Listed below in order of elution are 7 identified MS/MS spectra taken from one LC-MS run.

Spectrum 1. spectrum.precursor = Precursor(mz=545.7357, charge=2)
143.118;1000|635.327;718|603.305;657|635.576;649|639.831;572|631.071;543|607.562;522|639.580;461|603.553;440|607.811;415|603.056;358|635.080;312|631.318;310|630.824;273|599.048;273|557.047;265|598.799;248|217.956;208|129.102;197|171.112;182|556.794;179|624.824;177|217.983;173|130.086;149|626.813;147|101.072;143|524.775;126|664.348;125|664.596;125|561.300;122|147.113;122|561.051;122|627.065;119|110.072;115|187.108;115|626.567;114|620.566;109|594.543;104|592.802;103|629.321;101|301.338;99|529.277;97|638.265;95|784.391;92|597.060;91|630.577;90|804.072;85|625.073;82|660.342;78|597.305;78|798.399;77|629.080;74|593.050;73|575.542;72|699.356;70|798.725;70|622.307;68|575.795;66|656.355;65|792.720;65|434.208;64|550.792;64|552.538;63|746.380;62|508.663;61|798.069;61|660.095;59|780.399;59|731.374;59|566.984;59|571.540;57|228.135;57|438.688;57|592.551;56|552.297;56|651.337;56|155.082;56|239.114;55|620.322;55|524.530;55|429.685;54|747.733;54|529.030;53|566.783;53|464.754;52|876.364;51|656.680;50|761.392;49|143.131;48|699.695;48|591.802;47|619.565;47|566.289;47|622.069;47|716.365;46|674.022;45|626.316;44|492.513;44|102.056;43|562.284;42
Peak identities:
m/z 147.113: y1 +K
m/z 434.208: y4 +PSC
m/z 638.265: y6 +TC
m/z 876.364: y8 +TH
m/z 438.688: y8++
m/z 129.102: y1-H2O
m/z 130.086: y1-NH3
m/z 429.685: y8-H2O++
m/z 187.108: a2
m/z 110.072: imm. H
Putative peptide: DVTHTCPSCK (confidence 90%)
Modifications: none; Cleavages seen: 4 of 9; Observed mass: 1089.457 Da

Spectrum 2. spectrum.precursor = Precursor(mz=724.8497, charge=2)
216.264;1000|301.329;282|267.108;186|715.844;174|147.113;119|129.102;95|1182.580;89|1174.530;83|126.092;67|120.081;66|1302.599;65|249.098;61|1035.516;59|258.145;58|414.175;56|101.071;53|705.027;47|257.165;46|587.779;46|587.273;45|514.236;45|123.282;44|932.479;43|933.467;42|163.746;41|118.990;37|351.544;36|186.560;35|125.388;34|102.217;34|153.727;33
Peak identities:
m/z 147.113: y1 +K
m/z 1035.516: y9
m/z 1182.580: y10 +F
m/z 267.108: b2 +EH
m/z 414.175: b3 +F
m/z 514.236: b9++
m/z 1174.530: b10 +F
m/z 1302.599: b11 +Q
m/z 129.102: y1-H2O
m/z 258.145: y2-NH3
m/z 249.098: b2-H2O
m/z 715.844: parent-H2O++
m/z 101.071: imm. Q
m/z 120.081: imm. F
Putative peptide: EHFGAREEAFQK (confidence 90%)
Modifications: none; Cleavages seen: 5 of 11; Observed mass: 1447.685 Da

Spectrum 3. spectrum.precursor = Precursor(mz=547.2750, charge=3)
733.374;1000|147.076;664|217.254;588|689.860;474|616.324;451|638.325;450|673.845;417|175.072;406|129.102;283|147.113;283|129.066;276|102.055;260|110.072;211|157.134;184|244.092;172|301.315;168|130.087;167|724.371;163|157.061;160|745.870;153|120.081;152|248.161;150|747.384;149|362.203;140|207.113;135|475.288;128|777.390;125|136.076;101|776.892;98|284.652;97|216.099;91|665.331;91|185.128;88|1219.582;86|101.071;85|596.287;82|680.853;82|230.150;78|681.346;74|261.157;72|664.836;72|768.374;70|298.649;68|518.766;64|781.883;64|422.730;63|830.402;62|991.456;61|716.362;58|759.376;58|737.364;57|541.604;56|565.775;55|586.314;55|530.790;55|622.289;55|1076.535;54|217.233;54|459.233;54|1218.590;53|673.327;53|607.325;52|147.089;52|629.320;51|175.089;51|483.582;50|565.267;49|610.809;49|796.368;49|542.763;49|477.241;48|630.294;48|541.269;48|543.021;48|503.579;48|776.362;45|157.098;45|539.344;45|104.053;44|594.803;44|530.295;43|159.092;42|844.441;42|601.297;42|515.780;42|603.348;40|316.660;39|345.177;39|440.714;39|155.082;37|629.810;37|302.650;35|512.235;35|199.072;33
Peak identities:
m/z 147.113: y1 +K
m/z 248.161: y2 +T
m/z 362.203: y3 +N
m/z 475.288: y4 +L
m/z 603.348: y5 +Q
m/z 422.730: y8++ +PGS
m/z 616.324: y12++
m/z 689.860: y13++ +F
m/z 733.374: y14++ +S
m/z 776.892: y15++ +S
m/z 175.072: b2 +SS
m/z 796.368: b8
m/z 129.102: y1-H2O
m/z 130.087: y1-NH3
m/z 230.150: y2-H2O
m/z 345.177: y3-NH3
m/z 586.314: y5-NH3
m/z 607.325: y12-H2O++
m/z 680.853: y13-H2O++
m/z 681.346: y13-NH3++
m/z 724.371: y14-H2O++
m/z 768.374: y15-NH3++
m/z 157.061: b2-H2O
m/z 244.092: b3-H2O
m/z 147.076: a2
m/z 541.269: parent-H2O+++
m/z 541.604: parent-NH3+++
m/z 155.082: internal-GP
m/z 216.099: internal-SQ
m/z 101.071: imm. Q
m/z 120.081: imm. F
m/z 777.390: y15++ iso1
Putative peptide: SSSFSRSGPGSQLNTK (confidence 99%)
Modifications: none; Cleavages seen: 10 of 15; Observed mass: 1638.803 Da

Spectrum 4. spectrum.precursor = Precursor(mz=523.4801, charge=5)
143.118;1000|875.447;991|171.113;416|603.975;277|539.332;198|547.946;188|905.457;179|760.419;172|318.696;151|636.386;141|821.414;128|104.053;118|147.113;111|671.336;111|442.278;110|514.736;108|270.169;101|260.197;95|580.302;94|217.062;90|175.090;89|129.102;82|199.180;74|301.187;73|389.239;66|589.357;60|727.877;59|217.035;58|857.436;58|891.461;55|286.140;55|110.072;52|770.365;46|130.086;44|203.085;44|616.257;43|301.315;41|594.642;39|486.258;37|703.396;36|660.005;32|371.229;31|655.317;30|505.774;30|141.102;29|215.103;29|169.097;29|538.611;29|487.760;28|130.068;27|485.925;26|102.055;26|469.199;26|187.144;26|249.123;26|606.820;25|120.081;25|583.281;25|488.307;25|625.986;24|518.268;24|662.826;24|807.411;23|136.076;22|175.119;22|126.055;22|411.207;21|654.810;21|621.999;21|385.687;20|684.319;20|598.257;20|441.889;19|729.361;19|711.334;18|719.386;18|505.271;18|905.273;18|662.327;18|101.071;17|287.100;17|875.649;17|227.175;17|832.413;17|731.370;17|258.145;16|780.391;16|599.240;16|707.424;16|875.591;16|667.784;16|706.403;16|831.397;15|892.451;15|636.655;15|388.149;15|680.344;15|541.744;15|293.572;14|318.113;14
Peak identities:
m/z 175.119: y1 +R
m/z 442.278: y4 +PAV
m/z 539.332: y5 +P
m/z 270.169: y5++
m/z 636.386: y6 +P
m/z 318.696: y6++
m/z 707.424: y7 +A
m/z 518.268: b8++
m/z 821.414: b14++
m/z 547.946: b14+++
m/z 580.302: b15+++ +P
m/z 905.457: b16++ +A
m/z 603.975: b16+++
m/z 660.005: b18+++ +PA
m/z 760.419: b6-NH3
m/z 101.071: imm. Q
m/z 102.055: imm. E
m/z 110.072: imm. H
Putative peptide: HLERQIEEHGRQGAPAPAPPPAVR (confidence 90%)
Modifications: none; Cleavages seen: 9 of 23; Observed mass: 2612.364 Da

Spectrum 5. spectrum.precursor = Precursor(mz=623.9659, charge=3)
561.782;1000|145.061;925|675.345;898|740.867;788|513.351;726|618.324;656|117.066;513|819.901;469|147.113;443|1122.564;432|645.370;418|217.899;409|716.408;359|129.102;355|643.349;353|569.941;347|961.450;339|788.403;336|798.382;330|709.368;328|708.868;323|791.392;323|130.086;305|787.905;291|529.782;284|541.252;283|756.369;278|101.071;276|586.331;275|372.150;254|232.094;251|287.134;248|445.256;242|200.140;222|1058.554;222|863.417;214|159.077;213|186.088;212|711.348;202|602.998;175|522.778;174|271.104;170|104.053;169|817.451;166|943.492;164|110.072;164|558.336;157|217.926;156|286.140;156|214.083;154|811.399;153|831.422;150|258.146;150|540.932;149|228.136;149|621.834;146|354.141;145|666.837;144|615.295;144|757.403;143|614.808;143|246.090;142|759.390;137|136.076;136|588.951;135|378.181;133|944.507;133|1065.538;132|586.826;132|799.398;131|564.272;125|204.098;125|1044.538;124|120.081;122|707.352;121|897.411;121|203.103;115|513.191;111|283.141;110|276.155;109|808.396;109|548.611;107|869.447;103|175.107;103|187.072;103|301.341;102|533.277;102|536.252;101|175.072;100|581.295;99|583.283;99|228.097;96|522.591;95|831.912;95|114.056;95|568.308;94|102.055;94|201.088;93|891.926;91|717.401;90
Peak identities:
m/z 147.113: y1 +K
m/z 276.155: y2 +E
m/z 707.352: y5 +RQM[Oxidation]
m/z 808.396: y6 +T
m/z 1065.538: y9 +GSL
m/z 533.277: y9++
m/z 1122.564: y10 +G
m/z 561.782: y10++
m/z 618.324: y11++ +L
m/z 675.345: y12++ +N
m/z 740.867: y13++ +M
m/z 791.392: y14++ +T
m/z 819.901: y15++ +G
m/z 863.417: y16++ +S
m/z 891.926: y17++ +G
m/z 145.061: b2 +SG
m/z 232.094: b3 +S
m/z 129.102: y1-H2O
m/z 130.086: y1-NH3
m/z 258.146: y2-H2O
m/z 643.349: y5-CH4SO
m/z 1058.554: y10-CH4SO
m/z 529.782: y10-CH4SO++
m/z 666.837: y12-NH3++
m/z 708.868: y13-CH4SO++
m/z 759.390: y14-CH4SO++
m/z 787.905: y15-CH4SO++
m/z 831.422: y16-CH4SO++
m/z 214.083: b3-H2O
m/z 271.104: b4-H2O
m/z 372.150: b5-H2O
m/z 117.066: a2
m/z 204.098: a3
m/z 228.136: internal-LGG
m/z 101.071: imm. Q
m/z 102.055: imm. E
m/z 104.053: imm. M
m/z 709.368: y13-CH4SO++ iso1
m/z 788.403: y15-CH4SO++ iso1
Putative peptide: SGSGTMNLGGSLTRQM[Oxidation]EK (confidence 99%)
Modifications: oxidation on M16; Cleavages seen: 13 of 17; Observed mass: 1868.876 Da

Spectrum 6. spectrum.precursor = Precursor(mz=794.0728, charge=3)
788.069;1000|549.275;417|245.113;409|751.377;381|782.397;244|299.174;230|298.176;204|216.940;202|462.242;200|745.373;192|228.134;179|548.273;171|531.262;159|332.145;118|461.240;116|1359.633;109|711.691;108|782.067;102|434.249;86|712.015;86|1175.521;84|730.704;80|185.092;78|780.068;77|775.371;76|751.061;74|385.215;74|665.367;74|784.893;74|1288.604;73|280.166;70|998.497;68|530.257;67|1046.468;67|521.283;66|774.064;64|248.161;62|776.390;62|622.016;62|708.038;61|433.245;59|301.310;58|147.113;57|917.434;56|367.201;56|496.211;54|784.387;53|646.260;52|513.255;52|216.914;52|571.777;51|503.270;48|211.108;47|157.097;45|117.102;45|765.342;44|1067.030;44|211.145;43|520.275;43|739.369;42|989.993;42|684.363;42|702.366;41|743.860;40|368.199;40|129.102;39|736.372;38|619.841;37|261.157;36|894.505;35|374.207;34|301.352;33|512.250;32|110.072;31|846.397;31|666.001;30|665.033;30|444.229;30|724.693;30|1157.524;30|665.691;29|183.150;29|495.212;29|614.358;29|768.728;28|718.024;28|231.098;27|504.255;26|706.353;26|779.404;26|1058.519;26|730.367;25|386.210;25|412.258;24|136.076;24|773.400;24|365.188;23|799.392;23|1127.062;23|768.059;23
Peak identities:
m/z 147.113: y1 +K
m/z 248.161: y2 +T
m/z 385.215: y3 +H
m/z 684.363: y6 +LGE
m/z 894.505: y8 +PI
m/z 619.841: y11++ +MGR
m/z 665.033: y17+++
m/z 751.061: y19+++ +EE
m/z 571.777: b9++
m/z 743.860: b12++ +MGR
m/z 998.497: b17++
m/z 1067.030: b18++ +H
m/z 129.102: y1-H2O
m/z 368.199: y3-NH3
m/z 989.993: b17-NH3++
m/z 1058.519: b18-NH3++
m/z 231.098: a2
m/z 788.069: parent-H2O+++
m/z 110.072: imm. H
Putative peptide: EEEERRIAEMGRPILGEHTK (confidence 90%)
Modifications: none; Cleavages seen: 8 of 19; Observed mass: 2379.197 Da
Likely co-fragmented peptide: VQALEEANNDLENK [z=2] - b2 228.134, y2 261.157, b3 299.174, b4 412.258, y7 846.397, y8 917.434, y10 1175.521, y11 1288.604, y12 1359.633

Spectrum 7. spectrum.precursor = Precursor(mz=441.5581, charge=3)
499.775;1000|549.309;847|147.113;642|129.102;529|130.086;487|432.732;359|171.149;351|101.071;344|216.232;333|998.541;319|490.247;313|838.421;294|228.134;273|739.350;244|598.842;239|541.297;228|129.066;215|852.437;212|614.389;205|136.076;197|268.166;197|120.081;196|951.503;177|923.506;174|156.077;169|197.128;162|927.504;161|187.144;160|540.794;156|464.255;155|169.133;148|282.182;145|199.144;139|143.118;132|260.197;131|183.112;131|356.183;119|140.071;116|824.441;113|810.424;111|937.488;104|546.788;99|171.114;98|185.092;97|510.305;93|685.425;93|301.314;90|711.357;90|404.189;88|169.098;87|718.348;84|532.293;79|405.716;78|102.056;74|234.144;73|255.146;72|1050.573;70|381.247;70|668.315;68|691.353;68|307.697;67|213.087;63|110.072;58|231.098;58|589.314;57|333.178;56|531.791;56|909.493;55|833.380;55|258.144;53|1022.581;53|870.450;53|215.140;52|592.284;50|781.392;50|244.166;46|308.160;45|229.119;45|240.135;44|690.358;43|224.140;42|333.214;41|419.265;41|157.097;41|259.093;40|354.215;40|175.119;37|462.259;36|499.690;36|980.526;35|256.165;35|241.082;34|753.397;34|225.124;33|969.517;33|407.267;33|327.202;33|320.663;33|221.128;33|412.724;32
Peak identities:
m/z 147.113: y1 +K
m/z 333.178: y3 +GE
m/z 432.732: y7++
m/z 490.247: y8++ +D
m/z 546.788: y9++ +L
m/z 231.098: b2 +ET
m/z 129.102: y1-H2O
m/z 130.086: y1-NH3
m/z 258.144: y2-H2O
m/z 213.087: b2-H2O
m/z 102.056: a1
m/z 120.081: imm. F
Putative peptide: ETLDFREVGEK (confidence 99%)
Modifications: none; Cleavages seen: 5 of 10; Observed mass: 1321.652 Da
Likely co-fragmented peptide: GAVVAGSRGYFLK [z=3] - b2 129.066, b3 228.134, y2 260.197, b4 327.202, y3 407.267, y8 927.504, y9 998.541

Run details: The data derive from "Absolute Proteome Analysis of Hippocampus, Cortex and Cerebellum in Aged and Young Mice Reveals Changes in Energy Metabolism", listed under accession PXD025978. The sample under study is from Mus musculus. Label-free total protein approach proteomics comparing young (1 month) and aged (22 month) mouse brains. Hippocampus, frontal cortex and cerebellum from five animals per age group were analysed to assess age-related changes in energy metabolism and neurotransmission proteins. Brain regions lysed in SDS; MED FASP digestion with LysC then trypsin without cysteine alkylation; LC-MS/MS on Q Exactive HF; MaxQuant analysis with total protein approach quantification. Sample conditions: strain: C57BL/10J; extract: SDS lysate, MED FASP LysC and trypsin digest. Proteolytic enzyme: trypsin. Instrument and fragmentation method: Q Exactive HF, HCD.